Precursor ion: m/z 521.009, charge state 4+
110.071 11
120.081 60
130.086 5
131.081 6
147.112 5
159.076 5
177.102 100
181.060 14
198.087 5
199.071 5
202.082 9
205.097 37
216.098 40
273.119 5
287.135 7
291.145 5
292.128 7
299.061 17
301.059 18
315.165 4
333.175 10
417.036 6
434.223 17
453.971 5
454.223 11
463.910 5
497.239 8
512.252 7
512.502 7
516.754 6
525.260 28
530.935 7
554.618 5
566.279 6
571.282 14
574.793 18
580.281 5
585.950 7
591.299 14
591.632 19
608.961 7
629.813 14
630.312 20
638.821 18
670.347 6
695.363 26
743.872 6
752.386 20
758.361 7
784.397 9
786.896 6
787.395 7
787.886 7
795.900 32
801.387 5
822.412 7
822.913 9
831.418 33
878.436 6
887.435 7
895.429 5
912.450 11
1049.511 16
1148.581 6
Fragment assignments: 147.11: y(1); 333.18: y(3); 434.22: y(4); 571.28: y(5); 670.35: y(6); 784.40: y(7); 912.45: y(8); 1049.51: y(9); 525.26: y(9)^2; 1148.58: y(10); 574.79: y(10)^2; 638.82: y(11)^2; 695.36: y(12)^2; 463.91: y(12)^3; 752.39: y(13)^2; 795.90: y(14)^2; 530.94: y(14)^3; 831.42: y(15)^2; 554.62: y(15)^3; 205.10: b(2); 292.13: b(3); 130.09: y(1)-17; 315.17: y(3)-18; 895.43: y(8)-17; 566.28: y(10)-17^2; 629.81: y(11)-18^2; 630.31: y(11)-17^2; 743.87: y(13)-17^2; 786.90: y(14)-18^2; 787.40: y(14)-17^2; 822.41: y(15)-18^2; 822.91: y(15)-17^2; 177.10: a(2); 516.75: parent-17^4; 131.08: int. AS-28; 159.08: int. AS; 198.09: int. SQ-18; 202.08: int. SN; 216.10: int. SQ; 273.12: int. ASN; 287.14: int. SQA; 110.07: Imm-H; 120.08: Imm-F
Shortlist:
- GFSQASNLQVHQNVHTGEK (confidence 99%)
Modifications: none
Molecular formula: C88H137N29O30
Calculated monoisotopic mass: 2080.0086 Da
Matched intensity: 78%
Bond coverage: 16 of 18
Observed mass: 2080.007 Da
Stretches of unproven order: G1-F2, G17-E18

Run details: The biological material was derived from Homo sapiens. The protease here was trypsin. MS2 fragmentation method: HCD.